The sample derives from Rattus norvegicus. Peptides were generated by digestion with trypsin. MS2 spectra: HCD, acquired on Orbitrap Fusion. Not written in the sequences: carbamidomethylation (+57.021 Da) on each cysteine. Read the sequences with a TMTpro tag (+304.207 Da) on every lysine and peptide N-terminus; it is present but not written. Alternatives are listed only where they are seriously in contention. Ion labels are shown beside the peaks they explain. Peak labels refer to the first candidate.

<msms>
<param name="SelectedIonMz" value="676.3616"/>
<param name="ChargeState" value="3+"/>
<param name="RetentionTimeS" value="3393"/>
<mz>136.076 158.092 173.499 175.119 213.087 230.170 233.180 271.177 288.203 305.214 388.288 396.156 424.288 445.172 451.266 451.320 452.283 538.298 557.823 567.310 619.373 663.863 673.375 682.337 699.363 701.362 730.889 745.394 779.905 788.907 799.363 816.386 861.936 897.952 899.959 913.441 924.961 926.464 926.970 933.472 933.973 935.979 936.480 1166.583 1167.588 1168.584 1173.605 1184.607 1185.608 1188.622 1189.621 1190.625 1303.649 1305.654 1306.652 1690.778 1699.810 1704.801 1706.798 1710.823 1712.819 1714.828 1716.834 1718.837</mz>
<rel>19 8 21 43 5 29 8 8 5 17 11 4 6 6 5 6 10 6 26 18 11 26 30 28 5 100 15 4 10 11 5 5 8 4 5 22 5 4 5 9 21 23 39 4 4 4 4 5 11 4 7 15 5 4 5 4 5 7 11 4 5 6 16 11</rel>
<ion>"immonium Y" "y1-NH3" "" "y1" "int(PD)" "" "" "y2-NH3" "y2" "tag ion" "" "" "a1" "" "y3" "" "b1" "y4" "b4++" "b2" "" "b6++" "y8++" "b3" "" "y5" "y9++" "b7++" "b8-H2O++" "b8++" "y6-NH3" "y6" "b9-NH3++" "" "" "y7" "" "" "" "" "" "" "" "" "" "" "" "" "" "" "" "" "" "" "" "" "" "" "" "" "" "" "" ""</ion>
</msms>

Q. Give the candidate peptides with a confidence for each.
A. FDDKPDYSYLR - 99%